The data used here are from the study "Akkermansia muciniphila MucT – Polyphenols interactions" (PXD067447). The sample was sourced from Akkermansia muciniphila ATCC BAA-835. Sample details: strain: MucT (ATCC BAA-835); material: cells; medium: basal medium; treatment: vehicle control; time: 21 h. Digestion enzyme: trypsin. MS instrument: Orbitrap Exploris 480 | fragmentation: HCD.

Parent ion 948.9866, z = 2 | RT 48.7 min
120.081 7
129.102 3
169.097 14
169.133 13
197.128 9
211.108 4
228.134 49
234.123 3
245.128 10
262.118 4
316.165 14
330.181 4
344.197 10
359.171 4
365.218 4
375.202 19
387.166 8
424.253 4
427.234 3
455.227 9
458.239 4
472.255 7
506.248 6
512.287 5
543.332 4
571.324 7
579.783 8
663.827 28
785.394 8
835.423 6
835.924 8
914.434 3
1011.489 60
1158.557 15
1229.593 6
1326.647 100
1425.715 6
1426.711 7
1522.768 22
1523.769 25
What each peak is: 120.081 (imm F), 169.097 (int(PA)), 169.133 (int(PV-CO)), 197.128 (int(PV)), 211.108 (b2-NH3), 228.134 (b2), 234.123 (int(NF-CO)), 245.128 (int(FP)), 262.118 (int(NF)), 316.165 (int(PAF)), 344.197 (int(FPV)), 359.171 (int(NFP)), 365.218 (int(PVPA)), 375.202 (b3), 455.227 (b4-NH3), 458.239 (int(NFPV)), 472.255 (b4), 506.248 (y9^2+), 512.287 (int(PVPAF)), 543.332 (a5), 571.324 (b5), 579.783 (y10^2+), 663.827 (y12^2+), 785.394 (y7), 835.423 (y15^2+), 835.924 (y15^2+ M+1), 914.434 (y8), 1011.489 (y9), 1158.557 (y10), 1229.593 (y11), 1326.647 (y12), 1425.715 (y13), 1426.711 (y13 M+1), 1522.768 (y14), 1523.769 (y14 M+1)
ID: INFPVPAFPEGASFFTR
Chance of being right: 99%
PTMs: none | Chemical formula: C92H129N21O23 | Error: +0.9 ppm | Intensity explained: 96% | Bond coverage: 9 of 16 | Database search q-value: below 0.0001 | Source protein: Uncharacterized protein (Amuc_0362, B2UMZ5) | Position in protein: 79-95 | Protein's organism: Akkermansia muciniphila | Observed mass: 1895.959 Da | Residues whose order the peaks leave open: I1-N2, G11-R17